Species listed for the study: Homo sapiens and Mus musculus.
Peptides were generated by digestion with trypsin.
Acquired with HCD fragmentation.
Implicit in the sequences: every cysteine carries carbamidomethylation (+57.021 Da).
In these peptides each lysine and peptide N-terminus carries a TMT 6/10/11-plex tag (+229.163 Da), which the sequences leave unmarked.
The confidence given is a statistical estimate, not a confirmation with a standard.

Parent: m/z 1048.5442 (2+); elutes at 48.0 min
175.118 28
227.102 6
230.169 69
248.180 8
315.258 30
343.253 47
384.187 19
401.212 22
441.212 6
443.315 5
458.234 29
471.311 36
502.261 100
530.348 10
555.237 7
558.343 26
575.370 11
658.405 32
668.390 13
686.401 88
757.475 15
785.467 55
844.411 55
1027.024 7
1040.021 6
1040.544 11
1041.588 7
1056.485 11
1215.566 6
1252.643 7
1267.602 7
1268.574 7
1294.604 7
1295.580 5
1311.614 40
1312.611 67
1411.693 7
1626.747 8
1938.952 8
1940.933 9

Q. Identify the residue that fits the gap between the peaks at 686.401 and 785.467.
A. The step is 99.066; valine (V) has residue mass 99.068 and matches it.

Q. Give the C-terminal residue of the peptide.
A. Arginine, i.e. R.

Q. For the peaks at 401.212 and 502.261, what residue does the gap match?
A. The match is threonine (T): gap 101.049, residue mass 101.048.

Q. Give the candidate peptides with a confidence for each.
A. LQSQVPGTPDAGVDTPER [confident, 99%]

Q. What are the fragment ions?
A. [(175.118, "y1"), (401.212, "y3"), (502.261, "y4"), (844.411, "y8"), (1056.485, "y10"), (1311.614, "y13"), (343.253, "b1"), (471.311, "b2"), (558.343, "b3"), (686.401, "b4"), (785.467, "b5"), (384.187, "y3-NH3"), (668.390, "b4-H2O"), (315.258, "a1"), (443.315, "a2"), (530.348, "a3"), (658.405, "a4"), (757.475, "a5"), (1040.021, "precursor-NH3^2"), (227.102, "internal PE"), (555.237, "internal PDAGVD"), (230.169, "tag ion")]

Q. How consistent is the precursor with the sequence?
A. Against the calculated m/z of 1048.5447, the error is -0.5 ppm.

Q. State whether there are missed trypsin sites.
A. Zero.

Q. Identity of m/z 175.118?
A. m/z 175.118 = y1; the last residue (R), charge 1+.